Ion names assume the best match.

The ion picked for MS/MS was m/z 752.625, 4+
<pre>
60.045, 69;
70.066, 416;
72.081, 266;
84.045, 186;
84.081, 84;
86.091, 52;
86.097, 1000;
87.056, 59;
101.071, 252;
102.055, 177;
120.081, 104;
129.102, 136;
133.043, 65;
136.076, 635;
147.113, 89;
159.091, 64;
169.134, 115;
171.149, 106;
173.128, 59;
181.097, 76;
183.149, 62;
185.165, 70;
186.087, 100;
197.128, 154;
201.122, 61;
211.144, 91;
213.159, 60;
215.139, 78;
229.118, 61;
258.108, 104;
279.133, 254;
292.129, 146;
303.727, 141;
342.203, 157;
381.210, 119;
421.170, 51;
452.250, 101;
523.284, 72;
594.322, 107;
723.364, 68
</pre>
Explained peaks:
- y1, 147.113
- y3, 381.210
- y4, 452.250
- y5, 523.284
- y6, 594.322
- y7, 723.364
- y1-H2O, 129.102
- internal-PV-CO, 169.134
- internal-SL-CO, 173.128
- internal-AN, 186.087
- internal-PV, 197.128
- internal-SL, 201.122
- internal-QE, 258.108
- internal-YQ, 292.129
- internal-YQE, 421.170
- imm(S), 60.045
- imm(P), 70.066
- imm(V), 72.081
- imm(E-H2O), 84.045
- imm(K-NH3), 84.081
- imm(L/I), 86.097
- imm(N), 87.056
- imm(Q), 101.071
- imm(E), 102.055
- imm(F), 120.081
- imm(Y), 136.076
Best hit: GKDEHLGIQAYPVYQESLANAEAAASFK [possible]
Neutral mass: 3006.471 Da

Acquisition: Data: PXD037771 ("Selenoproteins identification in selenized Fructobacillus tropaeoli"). The sample under study is from Fructobacillus tropaeoli. The study examines how the lactic acid bacterium Fructobacillus tropaeoli CRL 2034 makes selenoproteins. Cells were grown with 0 or 5 ppm selenium, and their cell-free extracts were separated by size-exclusion chromatography with selenium detection by ICP-MS. The main selenium peak was then digested and analysed by shotgun proteomics. The enzyme used for digestion was trypsin. Fragmentation: HCD; instrument: Q Exactive HF.